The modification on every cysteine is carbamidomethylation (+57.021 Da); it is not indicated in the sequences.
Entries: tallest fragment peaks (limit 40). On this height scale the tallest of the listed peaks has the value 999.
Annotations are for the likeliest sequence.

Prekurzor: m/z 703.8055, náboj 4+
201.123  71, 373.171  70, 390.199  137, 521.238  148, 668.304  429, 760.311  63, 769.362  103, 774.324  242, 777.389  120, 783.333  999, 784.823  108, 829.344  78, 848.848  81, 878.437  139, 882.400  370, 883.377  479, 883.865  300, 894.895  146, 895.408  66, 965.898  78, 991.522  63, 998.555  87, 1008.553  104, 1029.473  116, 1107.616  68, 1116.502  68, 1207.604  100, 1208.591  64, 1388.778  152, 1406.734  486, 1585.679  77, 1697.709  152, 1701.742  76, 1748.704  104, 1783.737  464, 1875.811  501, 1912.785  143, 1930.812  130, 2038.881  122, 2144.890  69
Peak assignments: 390.199 [y3 +NEK]; 521.238 [y4 +M]; 668.304 [y5 +F]; 783.333 [y6 +D]; 882.400 [y7 +V]; 1029.473 [y8 +F]; 1116.502 [y9 +S]; 1701.742 [y14]; 894.895 [y15^2 +S]; 1875.811 [y16 +S]; 2038.881 [y17 +Y]; 774.324 [b7]; 784.823 [b14^2]; 848.848 [b15^2 +Q]; 1783.737 [b16 +S]; 1930.812 [b17 +F]; 965.898 [b17^2]; 2144.890 [b19 +VD]; 373.171 [y3-NH3]; 883.377 [b16-H2O^2]; 883.865 [b16-NH3^2]; 1912.785 [b17-H2O]
Candidate: TNKDGEEYSSGRDEQSFVDFMNEK
Reliability: very high
Modified residues: none
Molecular formula: C117H174N32O47S
Precursor error: -0.0 ppm
Backbone bonds with an ion: 12 of 23
Source protein: protein disulfide-isomerase (NEMVEDRAFT_v1g239368, A7RMG9)
Position in protein: 224-247
Organism: Nematostella vectensis
Neutral mass: 2811.193 Da
Residues the ladder does not order: T1-E7, G11-E14, N22-K24

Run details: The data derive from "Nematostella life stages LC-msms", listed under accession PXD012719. Species of origin: Nematostella vectensis. Cleavage enzyme: trypsin. What were the spectra measured on? Q Exactive. Processing: isotope clusters collapsed and converted to charge 1; other peaks left as measured.